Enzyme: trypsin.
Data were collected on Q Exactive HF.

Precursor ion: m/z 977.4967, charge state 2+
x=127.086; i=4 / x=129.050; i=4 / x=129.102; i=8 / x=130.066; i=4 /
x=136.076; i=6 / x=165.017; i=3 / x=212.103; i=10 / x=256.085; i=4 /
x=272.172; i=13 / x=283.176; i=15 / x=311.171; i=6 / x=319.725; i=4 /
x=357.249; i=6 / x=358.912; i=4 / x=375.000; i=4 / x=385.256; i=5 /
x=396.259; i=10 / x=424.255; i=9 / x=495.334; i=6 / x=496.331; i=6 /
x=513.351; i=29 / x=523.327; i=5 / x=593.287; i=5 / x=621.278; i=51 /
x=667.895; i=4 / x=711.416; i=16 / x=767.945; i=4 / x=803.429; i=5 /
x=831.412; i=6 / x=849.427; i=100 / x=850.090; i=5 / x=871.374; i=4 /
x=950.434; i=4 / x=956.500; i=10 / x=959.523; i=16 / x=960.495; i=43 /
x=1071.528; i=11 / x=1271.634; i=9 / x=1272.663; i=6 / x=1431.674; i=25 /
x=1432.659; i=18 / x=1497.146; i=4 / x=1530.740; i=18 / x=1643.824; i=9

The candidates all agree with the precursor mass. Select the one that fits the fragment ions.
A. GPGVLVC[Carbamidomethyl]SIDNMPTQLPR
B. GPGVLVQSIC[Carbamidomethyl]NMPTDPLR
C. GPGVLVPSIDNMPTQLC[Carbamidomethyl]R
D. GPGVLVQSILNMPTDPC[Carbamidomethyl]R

A
Matched b and y ions by option: 13 for A, 8 for B, 7 for C and 7 for D.

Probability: 99%
Fragment ions: [(1431.674, "y_12"), (1530.740, "y_13"), (711.416, "y_6"), (283.176, "a_4"), (272.172, "y_2"), (1071.528, "y_9"), (956.500, "y_8"), (396.259, "a_5"), (212.103, "b_3"), (1643.824, "y_14"), (1271.634, "y_11"), (424.255, "b_5"), (311.171, "b_4"), (523.327, "b_6"), (385.256, "y_3"), (127.086, "a_2")]